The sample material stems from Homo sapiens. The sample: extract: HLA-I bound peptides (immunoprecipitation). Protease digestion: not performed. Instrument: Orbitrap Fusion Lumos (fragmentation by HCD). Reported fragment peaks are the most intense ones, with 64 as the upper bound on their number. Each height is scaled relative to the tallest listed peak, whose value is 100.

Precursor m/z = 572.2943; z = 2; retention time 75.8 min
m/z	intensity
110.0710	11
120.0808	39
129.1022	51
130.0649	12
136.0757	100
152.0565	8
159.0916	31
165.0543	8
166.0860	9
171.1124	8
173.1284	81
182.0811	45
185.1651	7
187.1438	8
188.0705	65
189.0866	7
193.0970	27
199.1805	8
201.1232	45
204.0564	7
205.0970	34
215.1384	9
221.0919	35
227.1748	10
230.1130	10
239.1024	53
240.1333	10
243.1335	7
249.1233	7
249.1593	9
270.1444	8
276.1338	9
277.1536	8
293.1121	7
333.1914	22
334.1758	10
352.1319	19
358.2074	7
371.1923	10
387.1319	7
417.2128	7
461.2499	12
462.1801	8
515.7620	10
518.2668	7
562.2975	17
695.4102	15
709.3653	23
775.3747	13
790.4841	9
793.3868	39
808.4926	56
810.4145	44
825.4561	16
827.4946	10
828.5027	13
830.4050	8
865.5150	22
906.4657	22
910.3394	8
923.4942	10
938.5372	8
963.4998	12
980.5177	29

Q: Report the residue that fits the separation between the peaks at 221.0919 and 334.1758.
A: The two peaks differ by 113.0839; this matches leucine or isoleucine (L/I), residue mass 113.0841.

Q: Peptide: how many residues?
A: It contains 9 residues.

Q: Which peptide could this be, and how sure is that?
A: YGLTFTQKW
Est. probability: 0.99

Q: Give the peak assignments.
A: 205.0970 = y1; 333.1914 = y2; 461.2499 = y3; 562.2975 = y4; 709.3653 = y5; 810.4145 = y6; 923.4942 = y7; 980.5177 = y8; 221.0919 = b2; 334.1758 = b3; 906.4657 = y7-NH3; 963.4998 = y8-NH3; 417.2128 = b4-H2O; 793.3868 = b7-H2O; 193.0970 = a2; 358.2074 = internal TQK; 120.0808 = immonium F; 136.0757 = immonium Y; 159.0916 = immonium W